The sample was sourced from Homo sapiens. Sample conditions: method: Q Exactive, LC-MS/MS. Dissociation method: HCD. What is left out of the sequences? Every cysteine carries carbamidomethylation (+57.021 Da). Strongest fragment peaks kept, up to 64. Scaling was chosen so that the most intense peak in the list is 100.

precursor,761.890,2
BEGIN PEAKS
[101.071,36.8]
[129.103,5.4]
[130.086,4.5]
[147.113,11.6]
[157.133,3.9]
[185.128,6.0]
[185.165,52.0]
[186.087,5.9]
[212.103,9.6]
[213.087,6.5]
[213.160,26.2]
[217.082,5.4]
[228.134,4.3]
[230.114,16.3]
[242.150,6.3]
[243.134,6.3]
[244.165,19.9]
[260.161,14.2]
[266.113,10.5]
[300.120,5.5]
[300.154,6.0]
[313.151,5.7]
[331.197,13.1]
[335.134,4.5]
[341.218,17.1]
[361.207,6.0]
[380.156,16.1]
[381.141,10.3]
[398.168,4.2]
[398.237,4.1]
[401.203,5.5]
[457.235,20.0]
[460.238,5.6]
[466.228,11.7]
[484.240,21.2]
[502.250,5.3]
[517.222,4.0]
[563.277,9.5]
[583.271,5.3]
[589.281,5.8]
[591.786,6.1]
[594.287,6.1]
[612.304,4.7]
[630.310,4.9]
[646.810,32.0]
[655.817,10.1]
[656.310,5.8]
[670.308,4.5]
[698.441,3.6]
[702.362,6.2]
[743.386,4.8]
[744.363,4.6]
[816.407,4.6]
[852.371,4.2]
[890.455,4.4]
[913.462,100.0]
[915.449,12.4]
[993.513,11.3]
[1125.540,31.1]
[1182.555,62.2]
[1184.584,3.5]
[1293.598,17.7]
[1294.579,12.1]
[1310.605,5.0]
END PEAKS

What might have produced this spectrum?
1. IVQGPDPNLEESPK, 99%

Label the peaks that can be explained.
| m/z | ion |
|---|---|
| 913.46 | y(8) |
| 1182.56 | y(11) |
| 185.17 | a(2) |
| 101.07 | immonium Q |
| 646.81 | y(12)-H2O++ |
| 1125.54 | y(10) |
| 213.16 | b(2) |
| 457.24 | y(8)++ |
| 244.17 | y(2) |
| 1293.60 | y(12)-NH3 |
| 341.22 | b(3) |
| 331.20 | y(3) |
| 147.11 | y(1) |
| 655.82 | y(12)++ |
| 212.10 | int(PN) |
| 563.28 | y(10)++ |
| 213.09 | int(PD) |
| 243.13 | int(LE) |
| 702.36 | y(6) |
| 591.79 | y(11)++ |
| 186.09 | int(QG) |
| 589.28 | y(5) |
| 460.24 | y(4) |
| 129.10 | y(1)-H2O |
| 217.08 | int(ES) |
| 583.27 | y(11)-NH3++ |
| 1310.61 | y(12) |
| 816.41 | y(7) |
| 670.31 | int(PNLEES) |
| 130.09 | y(1)-NH3 |
| 228.13 | int(VQ) |
| 398.17 | int(QGPD) |
| 398.24 | b(4) |

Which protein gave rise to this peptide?
OCIA domain-containing protein 1 (OCIAD1, Q9NX40), residues 180 to 193.

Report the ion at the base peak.
m/z 913.462 is assigned as y(8), that is, the last 8 residues (PNLEESPK), charge 1+.

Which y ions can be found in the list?
y1, y2, y3, y4, y5, y6, y7, y8, y10, y11 and y12.